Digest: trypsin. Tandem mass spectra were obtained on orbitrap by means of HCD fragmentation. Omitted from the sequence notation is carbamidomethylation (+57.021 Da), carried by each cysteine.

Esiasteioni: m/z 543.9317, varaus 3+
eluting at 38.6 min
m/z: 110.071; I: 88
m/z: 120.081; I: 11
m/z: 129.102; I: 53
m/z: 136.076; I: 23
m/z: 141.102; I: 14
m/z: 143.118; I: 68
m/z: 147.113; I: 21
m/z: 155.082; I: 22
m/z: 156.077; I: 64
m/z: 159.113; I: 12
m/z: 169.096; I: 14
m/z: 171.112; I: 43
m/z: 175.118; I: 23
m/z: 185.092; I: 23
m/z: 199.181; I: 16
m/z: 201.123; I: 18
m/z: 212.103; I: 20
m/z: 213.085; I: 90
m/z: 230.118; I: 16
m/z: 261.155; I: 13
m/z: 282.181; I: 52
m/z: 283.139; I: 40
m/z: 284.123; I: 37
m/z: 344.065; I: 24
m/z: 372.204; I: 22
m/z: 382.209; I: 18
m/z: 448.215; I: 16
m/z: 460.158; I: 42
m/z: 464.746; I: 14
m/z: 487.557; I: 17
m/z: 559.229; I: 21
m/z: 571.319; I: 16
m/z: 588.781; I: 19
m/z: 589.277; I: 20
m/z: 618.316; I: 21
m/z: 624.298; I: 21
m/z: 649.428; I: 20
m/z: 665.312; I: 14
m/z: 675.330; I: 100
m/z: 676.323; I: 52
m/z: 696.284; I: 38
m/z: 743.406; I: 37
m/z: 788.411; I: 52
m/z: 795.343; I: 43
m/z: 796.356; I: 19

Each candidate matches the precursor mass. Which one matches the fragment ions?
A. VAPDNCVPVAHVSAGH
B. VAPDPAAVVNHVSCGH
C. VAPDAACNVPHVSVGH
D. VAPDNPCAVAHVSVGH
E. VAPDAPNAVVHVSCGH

The answer is E.

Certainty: 99%
What each peak is: 110.07 -> imm. H, 143.12 -> a2, 156.08 -> y1, 171.11 -> b2, 283.14 -> internal APN, 284.12 -> internal APD, 382.21 -> internal PNAV, 460.16 -> y4, 559.23 -> y5, 588.78 -> y11++, 624.30 -> y12++, 665.31 -> b7, 696.28 -> y6, 795.34 -> y7